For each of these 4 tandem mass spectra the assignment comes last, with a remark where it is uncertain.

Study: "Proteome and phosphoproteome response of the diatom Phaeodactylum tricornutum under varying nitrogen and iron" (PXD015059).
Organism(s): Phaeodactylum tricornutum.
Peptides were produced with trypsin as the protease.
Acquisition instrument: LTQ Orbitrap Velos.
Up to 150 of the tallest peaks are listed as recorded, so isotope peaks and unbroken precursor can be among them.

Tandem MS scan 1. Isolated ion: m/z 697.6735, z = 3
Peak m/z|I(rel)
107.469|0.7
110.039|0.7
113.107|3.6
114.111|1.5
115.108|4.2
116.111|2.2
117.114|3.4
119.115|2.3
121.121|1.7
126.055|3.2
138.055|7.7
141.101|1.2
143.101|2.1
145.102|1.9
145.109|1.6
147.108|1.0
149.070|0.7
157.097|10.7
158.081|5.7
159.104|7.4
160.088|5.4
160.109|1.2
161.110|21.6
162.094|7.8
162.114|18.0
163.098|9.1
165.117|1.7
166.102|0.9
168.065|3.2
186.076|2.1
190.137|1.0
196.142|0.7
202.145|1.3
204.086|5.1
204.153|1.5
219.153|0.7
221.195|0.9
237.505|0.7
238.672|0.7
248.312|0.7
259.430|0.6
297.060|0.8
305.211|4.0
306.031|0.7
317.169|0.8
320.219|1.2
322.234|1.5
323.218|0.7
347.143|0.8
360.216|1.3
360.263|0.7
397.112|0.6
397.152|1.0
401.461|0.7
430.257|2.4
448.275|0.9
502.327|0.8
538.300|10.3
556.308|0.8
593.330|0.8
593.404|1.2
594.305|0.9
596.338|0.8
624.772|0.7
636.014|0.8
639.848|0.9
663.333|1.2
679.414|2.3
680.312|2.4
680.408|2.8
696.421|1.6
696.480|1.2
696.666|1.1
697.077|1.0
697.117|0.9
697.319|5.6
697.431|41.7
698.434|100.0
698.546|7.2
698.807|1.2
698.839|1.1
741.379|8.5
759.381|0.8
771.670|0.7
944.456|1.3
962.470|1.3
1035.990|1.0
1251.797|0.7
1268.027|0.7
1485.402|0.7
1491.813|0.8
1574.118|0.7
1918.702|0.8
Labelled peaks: none made
Best hit: unidentified

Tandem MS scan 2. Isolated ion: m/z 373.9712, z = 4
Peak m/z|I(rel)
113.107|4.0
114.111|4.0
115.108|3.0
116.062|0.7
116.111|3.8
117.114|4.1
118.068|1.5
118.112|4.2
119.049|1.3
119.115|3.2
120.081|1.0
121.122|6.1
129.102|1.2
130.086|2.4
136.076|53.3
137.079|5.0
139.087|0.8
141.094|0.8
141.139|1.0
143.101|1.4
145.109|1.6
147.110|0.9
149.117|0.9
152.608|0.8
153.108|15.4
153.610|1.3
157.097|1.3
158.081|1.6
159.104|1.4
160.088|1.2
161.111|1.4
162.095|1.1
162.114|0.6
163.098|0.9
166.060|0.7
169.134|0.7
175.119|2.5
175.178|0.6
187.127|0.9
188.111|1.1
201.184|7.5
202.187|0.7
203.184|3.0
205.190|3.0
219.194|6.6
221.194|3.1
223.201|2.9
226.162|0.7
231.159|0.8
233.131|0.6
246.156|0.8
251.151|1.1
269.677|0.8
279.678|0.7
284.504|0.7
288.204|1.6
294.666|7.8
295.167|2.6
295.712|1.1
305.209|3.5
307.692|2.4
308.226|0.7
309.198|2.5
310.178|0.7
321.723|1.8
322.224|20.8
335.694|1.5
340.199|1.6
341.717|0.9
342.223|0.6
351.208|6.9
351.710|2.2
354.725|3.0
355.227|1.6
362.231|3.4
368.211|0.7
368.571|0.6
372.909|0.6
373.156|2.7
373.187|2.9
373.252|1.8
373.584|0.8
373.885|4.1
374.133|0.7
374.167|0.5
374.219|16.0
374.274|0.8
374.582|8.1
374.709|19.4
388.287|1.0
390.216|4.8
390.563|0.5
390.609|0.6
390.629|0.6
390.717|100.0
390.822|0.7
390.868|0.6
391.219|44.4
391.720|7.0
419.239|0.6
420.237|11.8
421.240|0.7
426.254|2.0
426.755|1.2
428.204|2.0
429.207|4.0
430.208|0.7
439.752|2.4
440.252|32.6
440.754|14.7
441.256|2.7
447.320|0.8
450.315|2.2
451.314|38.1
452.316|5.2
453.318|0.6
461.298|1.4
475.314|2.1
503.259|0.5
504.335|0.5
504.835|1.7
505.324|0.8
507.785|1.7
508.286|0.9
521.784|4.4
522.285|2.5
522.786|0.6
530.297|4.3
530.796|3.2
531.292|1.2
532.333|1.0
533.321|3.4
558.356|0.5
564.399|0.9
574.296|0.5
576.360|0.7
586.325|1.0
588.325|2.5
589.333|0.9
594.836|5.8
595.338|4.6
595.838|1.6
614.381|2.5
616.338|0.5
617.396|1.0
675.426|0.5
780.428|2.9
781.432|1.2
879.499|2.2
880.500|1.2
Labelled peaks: none made
Best hit: not identified

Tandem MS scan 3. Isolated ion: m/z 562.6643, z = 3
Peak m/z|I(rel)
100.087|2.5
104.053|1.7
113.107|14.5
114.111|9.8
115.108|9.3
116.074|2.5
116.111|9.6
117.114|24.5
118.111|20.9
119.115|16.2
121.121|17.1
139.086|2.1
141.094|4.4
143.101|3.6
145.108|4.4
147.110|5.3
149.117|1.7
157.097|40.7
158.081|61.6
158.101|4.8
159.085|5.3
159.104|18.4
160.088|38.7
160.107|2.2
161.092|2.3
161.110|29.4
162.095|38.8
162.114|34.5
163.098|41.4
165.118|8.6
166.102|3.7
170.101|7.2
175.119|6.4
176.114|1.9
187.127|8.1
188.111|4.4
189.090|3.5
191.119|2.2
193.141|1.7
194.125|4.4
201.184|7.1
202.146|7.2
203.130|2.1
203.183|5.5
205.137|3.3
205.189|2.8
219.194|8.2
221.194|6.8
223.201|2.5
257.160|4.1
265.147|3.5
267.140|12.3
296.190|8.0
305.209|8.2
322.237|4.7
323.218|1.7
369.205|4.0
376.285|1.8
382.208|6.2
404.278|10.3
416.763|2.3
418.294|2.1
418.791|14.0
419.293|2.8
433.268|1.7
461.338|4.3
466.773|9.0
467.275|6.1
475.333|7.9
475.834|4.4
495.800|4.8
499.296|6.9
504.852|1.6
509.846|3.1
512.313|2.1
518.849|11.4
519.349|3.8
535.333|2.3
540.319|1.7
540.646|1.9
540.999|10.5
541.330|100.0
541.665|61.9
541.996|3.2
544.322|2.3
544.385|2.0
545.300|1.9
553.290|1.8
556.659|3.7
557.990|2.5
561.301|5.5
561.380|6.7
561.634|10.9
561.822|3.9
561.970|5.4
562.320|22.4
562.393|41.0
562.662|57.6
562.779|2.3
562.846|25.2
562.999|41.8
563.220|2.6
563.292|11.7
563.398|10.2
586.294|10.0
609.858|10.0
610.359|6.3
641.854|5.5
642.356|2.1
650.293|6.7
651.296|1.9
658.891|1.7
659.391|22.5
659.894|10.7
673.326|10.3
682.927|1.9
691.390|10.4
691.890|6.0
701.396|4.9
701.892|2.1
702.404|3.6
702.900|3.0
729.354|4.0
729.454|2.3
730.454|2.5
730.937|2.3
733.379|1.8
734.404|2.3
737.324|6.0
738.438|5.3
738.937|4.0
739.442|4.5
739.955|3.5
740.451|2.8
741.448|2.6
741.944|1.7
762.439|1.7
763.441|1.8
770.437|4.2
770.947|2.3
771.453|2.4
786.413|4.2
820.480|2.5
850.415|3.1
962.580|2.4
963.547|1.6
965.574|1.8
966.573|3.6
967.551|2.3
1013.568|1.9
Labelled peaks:
y1 +R	175.12
y5	650.29
y6 +S	737.32
y8(2+) +K(itraq8)I	641.85
b1 +(itraq8)-V	404.28
b2(2+) +K(itraq8)	418.79
b3(2+) +I	475.33
b4(2+) +S	518.85
b4-H2O(2+)	509.85
a1	376.29
precursor-H2O(3+)	556.66
precursor(3+)	562.66
cleaved tag	305.21
reporter	113.11
reporter	114.11
reporter	115.11
reporter	116.11
reporter	117.11
reporter	118.11
reporter	119.12
reporter	121.12
b2(2+) isotope	419.29
b3(2+) isotope	475.83
b4(2+) isotope	519.35
precursor(3+) isotope	563.00
y8(2+) isotope	642.36
y5 isotope	651.30
Best hit: (itraq8)-VK(itraq8)ISEVC(cam)SR
Conf.: uncertain

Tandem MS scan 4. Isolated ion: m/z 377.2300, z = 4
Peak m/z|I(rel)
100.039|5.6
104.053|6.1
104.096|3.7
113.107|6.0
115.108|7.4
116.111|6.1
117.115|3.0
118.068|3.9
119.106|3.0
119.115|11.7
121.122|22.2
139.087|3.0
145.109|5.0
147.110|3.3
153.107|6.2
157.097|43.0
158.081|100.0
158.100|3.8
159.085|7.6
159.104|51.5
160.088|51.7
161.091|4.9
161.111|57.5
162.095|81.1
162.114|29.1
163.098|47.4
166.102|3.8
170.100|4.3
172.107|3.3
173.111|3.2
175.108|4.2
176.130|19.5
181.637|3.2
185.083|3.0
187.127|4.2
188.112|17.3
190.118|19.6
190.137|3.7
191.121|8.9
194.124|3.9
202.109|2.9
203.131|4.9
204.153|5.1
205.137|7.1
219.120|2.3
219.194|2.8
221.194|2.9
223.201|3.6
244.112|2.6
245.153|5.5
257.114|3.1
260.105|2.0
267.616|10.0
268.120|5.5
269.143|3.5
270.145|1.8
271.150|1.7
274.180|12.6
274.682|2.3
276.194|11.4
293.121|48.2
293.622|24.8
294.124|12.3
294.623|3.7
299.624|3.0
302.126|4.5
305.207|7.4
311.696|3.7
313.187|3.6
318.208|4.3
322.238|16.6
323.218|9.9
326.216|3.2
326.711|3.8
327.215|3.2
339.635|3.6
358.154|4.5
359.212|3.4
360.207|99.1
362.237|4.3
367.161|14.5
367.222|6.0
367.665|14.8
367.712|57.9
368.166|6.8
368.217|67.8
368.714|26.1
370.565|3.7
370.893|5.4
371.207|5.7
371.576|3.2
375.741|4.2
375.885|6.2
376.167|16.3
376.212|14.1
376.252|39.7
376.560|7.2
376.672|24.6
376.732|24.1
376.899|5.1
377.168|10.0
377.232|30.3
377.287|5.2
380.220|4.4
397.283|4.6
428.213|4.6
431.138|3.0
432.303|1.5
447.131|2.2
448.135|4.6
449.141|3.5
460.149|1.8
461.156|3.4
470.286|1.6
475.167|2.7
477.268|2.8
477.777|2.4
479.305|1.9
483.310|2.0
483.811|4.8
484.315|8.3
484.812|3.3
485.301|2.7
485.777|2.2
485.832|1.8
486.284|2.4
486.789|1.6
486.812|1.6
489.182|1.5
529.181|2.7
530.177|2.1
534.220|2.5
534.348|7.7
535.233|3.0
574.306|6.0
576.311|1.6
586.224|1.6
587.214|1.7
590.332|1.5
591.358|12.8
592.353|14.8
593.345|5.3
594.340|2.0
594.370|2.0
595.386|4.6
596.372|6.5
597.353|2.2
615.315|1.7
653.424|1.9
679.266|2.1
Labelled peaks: none made
Best hit: no peptide assigned